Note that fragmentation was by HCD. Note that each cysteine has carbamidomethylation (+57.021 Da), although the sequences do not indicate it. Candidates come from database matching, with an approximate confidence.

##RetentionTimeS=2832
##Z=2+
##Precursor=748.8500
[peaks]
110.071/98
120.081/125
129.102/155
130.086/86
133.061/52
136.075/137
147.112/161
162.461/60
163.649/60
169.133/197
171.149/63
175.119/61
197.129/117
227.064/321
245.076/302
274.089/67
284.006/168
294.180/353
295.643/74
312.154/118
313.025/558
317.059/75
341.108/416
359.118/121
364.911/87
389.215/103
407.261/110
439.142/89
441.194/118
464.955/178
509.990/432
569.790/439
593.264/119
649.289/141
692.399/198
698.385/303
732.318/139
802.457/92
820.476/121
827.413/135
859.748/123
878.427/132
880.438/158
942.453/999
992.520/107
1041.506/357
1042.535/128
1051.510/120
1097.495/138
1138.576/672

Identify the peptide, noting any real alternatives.
EDNPVDEYQIFK
Confidence: 99%

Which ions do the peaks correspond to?
120.08: imm(F); 129.10: y1-H2O; 130.09: y1-NH3; 136.08: imm(Y); 147.11: y1; 169.13: internal-PV-CO; 197.13: internal-PV; 227.06: b2-H2O; 245.08: b2; 294.18: y2; 312.15: internal-PVD; 341.11: b3-H2O; 359.12: b3; 389.22: internal-QIF; 407.26: y3; 439.14: b4-NH3; 441.19: internal-PVDE; 569.79: y9 2+; 698.39: y5; 732.32: internal-PVDEYQ; 942.45: y7; 1138.58: y9

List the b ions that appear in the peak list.
b2 and b3.

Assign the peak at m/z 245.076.
The peak at m/z 245.076 belongs to b2, i.e. the first 2 residues (ED), charge 1+.

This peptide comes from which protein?
Importin-7 (IPO7, O95373), residues 952 to 963.

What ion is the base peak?
The annotation at m/z 942.453 is y7, which stands for the last 7 residues (DEYQIFK), charge 1+.